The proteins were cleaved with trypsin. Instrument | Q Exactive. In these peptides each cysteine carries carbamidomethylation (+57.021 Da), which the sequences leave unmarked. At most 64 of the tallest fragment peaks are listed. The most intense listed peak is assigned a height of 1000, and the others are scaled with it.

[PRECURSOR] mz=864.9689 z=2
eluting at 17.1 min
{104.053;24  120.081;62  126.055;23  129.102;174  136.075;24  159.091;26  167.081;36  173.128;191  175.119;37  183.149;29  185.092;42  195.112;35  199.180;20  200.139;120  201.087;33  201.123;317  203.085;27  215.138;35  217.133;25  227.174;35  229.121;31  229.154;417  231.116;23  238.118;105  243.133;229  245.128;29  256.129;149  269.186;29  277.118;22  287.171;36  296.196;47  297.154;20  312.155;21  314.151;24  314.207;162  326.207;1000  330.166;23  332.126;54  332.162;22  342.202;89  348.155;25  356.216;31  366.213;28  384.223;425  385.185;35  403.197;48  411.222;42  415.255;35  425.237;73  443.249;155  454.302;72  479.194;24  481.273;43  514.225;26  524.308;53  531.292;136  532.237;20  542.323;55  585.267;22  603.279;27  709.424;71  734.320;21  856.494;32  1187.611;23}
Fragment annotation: {"229.154": "y2 +PL", "326.207": "y3 +P", "454.302": "y4 +K", "709.424": "y7 +PSA", "856.494": "y8 +F", "1187.611": "y11 +MAE", "201.123": "b2 +SL", "314.207": "b3 +L", "443.249": "b4 +E", "542.323": "b5 +V", "296.196": "b3-H2O", "425.237": "b4-H2O", "524.308": "b5-H2O", "173.128": "a2", "415.255": "a4", "167.081": "internal PS-H2O", "185.092": "internal PS", "195.112": "internal PP", "199.180": "internal LL-CO", "200.139": "internal AK", "201.087": "internal AE", "203.085": "internal MA", "215.138": "internal LE-CO", "217.133": "internal FP-CO", "227.174": "internal LL", "231.116": "internal VM", "238.118": "internal PSA-H2O", "243.133": "internal LE", "245.128": "internal FP", "256.129": "internal PSA", "277.118": "internal EF", "287.171": "internal SAK", "314.151": "internal FPS-H2O", "332.126": "internal MAE", "332.162": "internal FPS", "342.202": "internal LEV", "348.155": "internal AEF", "356.216": "internal LLE", "384.223": "internal PSAK", "403.197": "internal FPSA", "479.194": "internal MAEF", "481.273": "internal PSAKP", "104.053": "immonium M", "120.081": "immonium F"}
Suggested sequence: SLLEVMAEFPSAKPPL
Assignment confidence: 99%
Formula: C80H129N17O23S
Matched intensity: 85%
Cleavages seen: 9 of 15
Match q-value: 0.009
Measured neutral mass: 1727.923 Da
Specificity: one end was not made by the enzyme
Order taken from the database: S1-L2, M6-E8, P10-A12, P15-L16